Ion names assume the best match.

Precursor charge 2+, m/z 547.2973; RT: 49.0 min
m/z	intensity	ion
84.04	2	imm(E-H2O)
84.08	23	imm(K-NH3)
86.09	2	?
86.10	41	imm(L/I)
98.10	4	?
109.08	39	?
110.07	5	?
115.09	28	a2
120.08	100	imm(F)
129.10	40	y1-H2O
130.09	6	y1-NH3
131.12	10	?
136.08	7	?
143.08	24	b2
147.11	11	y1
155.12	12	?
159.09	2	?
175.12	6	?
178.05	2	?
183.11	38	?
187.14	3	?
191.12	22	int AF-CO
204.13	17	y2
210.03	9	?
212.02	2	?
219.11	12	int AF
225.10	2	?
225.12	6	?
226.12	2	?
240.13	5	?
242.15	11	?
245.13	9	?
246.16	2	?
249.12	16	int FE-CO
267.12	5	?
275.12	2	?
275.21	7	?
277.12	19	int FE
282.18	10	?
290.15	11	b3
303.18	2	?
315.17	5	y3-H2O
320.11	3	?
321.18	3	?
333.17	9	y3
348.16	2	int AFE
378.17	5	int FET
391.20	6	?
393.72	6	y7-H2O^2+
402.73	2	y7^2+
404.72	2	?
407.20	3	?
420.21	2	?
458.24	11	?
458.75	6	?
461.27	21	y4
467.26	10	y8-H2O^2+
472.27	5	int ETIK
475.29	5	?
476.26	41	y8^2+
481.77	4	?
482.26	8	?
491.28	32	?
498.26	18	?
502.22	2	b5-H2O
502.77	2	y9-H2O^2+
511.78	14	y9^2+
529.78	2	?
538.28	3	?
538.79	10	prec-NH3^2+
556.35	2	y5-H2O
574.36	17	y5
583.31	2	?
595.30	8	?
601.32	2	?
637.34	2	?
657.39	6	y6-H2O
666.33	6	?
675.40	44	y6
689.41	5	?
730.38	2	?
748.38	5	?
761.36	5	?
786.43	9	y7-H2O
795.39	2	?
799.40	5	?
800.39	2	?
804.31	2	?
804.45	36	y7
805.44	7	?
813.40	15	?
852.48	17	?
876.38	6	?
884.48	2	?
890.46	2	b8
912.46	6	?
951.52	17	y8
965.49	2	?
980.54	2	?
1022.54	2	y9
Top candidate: AAFETIKEGK (prob. 0.99)
Mods: none; Molecular formula: C49H80N12O16; Protein's organism: Drosophila melanogaster; Precursor neutral mass: 1092.580 Da; Order not fixed by the main ion series: none

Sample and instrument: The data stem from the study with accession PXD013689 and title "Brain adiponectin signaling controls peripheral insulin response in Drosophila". Sample from Drosophila melanogaster. Recorded for this sample: material: whole larvae lysate; extract: anti-Myc immunoprecipitation. Digested with trypsin. Acquisition instrument: Q Exactive.